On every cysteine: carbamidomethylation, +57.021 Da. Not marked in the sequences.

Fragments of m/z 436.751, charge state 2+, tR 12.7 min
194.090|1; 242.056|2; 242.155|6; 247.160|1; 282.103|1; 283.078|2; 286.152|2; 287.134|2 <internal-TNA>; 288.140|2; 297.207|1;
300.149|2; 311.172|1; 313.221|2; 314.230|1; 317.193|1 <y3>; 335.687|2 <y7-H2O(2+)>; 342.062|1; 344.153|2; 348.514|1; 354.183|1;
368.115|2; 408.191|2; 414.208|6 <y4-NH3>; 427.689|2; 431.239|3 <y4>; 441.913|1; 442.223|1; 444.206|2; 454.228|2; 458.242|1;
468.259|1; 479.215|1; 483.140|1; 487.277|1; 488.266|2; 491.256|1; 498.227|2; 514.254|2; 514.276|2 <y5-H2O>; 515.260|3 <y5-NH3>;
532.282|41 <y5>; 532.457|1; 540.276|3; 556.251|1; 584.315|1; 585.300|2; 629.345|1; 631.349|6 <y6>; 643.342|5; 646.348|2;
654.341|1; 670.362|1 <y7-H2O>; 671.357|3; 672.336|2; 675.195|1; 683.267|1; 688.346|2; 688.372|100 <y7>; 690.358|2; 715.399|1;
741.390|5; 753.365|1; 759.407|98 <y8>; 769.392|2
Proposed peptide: IAGVTNAAR (firm, 99%)
PTMs: none
Calculated mass: 871.4876 Da
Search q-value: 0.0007
Protein: TonB-dependent receptor (CCNA_00858, A0A0H3C6P3)
Precursor neutral mass: 871.487 Da
Order not shown by the fragments: A7-R9

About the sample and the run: The origin of the sample is Caulobacter vibrioides NA1000. The protein sample was treated with trypsin for digestion. Instrument of acquisition: timsTOF Pro.